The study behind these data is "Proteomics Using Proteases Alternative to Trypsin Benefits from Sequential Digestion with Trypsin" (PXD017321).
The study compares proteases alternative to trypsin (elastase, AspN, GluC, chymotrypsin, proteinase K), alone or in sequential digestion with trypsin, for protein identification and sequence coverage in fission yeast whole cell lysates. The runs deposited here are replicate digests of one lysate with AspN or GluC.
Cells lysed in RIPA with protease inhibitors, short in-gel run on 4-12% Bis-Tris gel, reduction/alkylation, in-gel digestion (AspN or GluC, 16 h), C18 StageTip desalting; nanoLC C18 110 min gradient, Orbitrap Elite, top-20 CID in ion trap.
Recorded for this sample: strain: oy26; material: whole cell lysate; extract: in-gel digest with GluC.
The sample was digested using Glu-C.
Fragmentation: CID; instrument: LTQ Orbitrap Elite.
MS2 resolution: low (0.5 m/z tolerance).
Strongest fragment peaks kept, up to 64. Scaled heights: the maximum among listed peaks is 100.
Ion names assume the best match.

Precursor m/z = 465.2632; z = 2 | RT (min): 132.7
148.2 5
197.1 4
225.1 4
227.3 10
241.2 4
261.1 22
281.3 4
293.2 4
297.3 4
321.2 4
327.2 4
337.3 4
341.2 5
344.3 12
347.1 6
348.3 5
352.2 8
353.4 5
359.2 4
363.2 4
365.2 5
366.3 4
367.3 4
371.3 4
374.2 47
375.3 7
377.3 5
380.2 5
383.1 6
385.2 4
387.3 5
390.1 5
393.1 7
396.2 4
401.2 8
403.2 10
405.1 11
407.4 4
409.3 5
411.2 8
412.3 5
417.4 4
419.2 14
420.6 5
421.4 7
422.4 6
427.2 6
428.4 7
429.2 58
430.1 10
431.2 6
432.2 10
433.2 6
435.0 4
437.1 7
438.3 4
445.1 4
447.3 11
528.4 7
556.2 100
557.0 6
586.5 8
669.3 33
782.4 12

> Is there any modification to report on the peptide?
No reportable modification.

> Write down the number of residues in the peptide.
Number of residues: 8.

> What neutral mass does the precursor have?
928.512 Da [(m/z − 1.00728) × 2].

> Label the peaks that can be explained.
261.1 is y2, 374.2 is y3, 556.2 is b5, 669.3 is b6, 782.4 is b7, 429.2 is a4, 375.3 is y3 M+1

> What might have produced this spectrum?
DDILVLLE
Posterior probability: 99%

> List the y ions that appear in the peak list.
y2 and y3.

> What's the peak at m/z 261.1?
Peak at m/z 261.1, assigned y2: the last 2 residues (LE), charge 1+.